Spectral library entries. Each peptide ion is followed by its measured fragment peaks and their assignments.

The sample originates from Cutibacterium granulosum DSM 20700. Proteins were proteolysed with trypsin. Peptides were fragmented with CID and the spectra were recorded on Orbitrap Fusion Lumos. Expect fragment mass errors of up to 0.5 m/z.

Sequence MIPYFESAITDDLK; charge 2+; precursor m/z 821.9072
261.1  19, 392.2  18, 490.4  37 "y4"
537.3  31, 591.3  91 "y5", 592.3  20 "y5 M+1"
624.4  18, 653.2  17, 677.5  15
690.9  16, 695.3  18, 700.1  999 "y12 2+"
701.4  21, 704.5  39 "y6", 775.5  41 "y7"
781.4  33 "b6", 799.8  45, 800.7  14
802.7  13, 810.2  26, 857.8  18
862.5  86 "y8", 863.6  31 "y8 M+1", 866.2  18
914.9  21, 962.6  23, 971.6  54
972.9  32, 991.5  61 "y9", 992.6  14 "y9 M+1"
1045.9  19, 1052.6  31 "b9", 1102.8  66
1138.7  76 "y10", 1139.6  73, 1211.8  15
1257.7  15, 1383.6  19, 1398.8  197 "y12"
1399.8  67 "y12 M+1"
Posterior probability: 0.99

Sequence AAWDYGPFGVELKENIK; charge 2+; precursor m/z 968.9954
503.3  438 "y4", 504.5  135, 591.5  145
609.3  143, 610.4  190, 631.5  140 "y5"
697.4  147, 709.5  209, 722.4  135
744.4  203 "y6", 805.0  196 "y14 2+", 850.6  180
855.5  141 "y7-H2O", 862.6  666, 863.5  143
873.5  349 "y7", 897.9  312 "y15 2+", 921.7  836
922.6  309, 946.4  168, 958.7  551
959.7  455, 960.6  164, 978.8  224
1015.7  963, 1016.5  999, 1017.5  286
1029.7  206 "y9", 1032.7  164, 1064.5  147 "b10"
1086.6  390, 1087.6  389, 1184.7  216
1214.7  203, 1215.6  197, 1273.7  204 "y11"
1328.8  315, 1330.9  750 "y12", 1331.8  285 "y12 M+1"
1433.9  139
Posterior probability: 0.99